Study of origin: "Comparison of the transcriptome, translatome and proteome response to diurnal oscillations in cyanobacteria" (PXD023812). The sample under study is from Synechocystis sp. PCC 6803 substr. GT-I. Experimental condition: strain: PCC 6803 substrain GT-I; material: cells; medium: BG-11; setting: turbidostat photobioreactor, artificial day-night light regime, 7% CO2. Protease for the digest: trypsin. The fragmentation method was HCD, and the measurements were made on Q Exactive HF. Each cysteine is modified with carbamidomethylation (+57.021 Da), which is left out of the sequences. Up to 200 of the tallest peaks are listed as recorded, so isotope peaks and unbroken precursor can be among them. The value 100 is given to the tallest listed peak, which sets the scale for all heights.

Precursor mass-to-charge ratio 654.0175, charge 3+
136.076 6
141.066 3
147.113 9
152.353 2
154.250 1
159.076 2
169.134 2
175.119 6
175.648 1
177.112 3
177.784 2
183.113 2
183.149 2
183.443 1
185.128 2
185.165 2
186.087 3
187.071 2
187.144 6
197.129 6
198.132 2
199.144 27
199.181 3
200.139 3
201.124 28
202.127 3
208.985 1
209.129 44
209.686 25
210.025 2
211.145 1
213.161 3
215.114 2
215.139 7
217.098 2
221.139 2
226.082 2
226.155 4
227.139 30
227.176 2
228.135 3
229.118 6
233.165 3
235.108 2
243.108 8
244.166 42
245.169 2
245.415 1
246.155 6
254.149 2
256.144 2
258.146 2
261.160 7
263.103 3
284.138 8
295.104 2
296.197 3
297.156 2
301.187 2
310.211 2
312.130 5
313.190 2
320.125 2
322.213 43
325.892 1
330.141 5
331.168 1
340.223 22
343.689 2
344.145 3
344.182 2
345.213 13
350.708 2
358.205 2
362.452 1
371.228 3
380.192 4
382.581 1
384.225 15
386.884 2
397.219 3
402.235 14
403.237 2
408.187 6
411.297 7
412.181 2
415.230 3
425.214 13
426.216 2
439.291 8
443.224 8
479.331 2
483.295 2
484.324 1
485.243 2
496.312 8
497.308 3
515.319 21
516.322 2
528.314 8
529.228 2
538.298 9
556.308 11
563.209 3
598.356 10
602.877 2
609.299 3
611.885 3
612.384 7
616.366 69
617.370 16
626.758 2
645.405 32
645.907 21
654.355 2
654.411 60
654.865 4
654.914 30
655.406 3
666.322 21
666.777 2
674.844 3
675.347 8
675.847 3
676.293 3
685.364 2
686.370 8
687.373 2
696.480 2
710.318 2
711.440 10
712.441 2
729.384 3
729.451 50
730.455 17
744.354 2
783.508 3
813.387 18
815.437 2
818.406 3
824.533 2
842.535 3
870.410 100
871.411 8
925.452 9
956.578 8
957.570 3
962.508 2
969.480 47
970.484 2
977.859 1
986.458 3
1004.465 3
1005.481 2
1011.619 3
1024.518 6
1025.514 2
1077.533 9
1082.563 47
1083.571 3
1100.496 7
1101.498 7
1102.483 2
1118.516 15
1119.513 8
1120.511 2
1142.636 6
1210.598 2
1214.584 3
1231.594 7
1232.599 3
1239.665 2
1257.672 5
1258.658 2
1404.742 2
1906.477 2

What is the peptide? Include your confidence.
GGAGSLIFDGENLLTIGTPK
ID confidence: 0.99

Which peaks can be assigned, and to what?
{"147.11": "y1", "186.09": "b3", "215.11": "a4", "226.16": "y2-H2O", "227.14": "y2-NH3", "243.11": "b4", "244.17": "y2", "245.17": "y2 isotope", "258.15": "int. GSL", "312.13": "b5-H2O", "320.13": "int. FDG", "330.14": "b5", "345.21": "y3", "371.23": "int. GSLI", "384.23": "y4-H2O", "402.24": "y4", "403.24": "y4 isotope", "415.23": "a6", "425.21": "b6-H2O", "426.22": "b6-H2O isotope", "443.22": "b6", "497.31": "y5-H2O", "515.32": "y5", "516.32": "y5 isotope", "528.31": "a7", "538.30": "b7-H2O", "556.31": "b7", "598.36": "y6-H2O", "616.37": "y6", "617.37": "y6 isotope", "685.36": "b8-H2O", "711.44": "y7-H2O", "712.44": "y7-H2O isotope", "729.45": "y7", "730.46": "y7 isotope", "818.41": "b9", "842.54": "y8", "956.58": "y9", "986.46": "b11-H2O", "1004.47": "b11", "1100.50": "b12-H2O", "1101.50": "b12-H2O isotope", "1118.52": "b12", "1119.51": "b12 isotope", "1120.51": "b12 2nd isotope", "1142.64": "y11", "1231.59": "b13", "1232.60": "b13 isotope", "1239.67": "y12-H2O", "1257.67": "y12", "1404.74": "y13"}

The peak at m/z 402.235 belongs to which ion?
The annotation at m/z 402.235 is y4, which stands for the last 4 residues (GTPK), charge 1+.

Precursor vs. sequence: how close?
m/z (calc) = 654.0177; error = -0.3 ppm.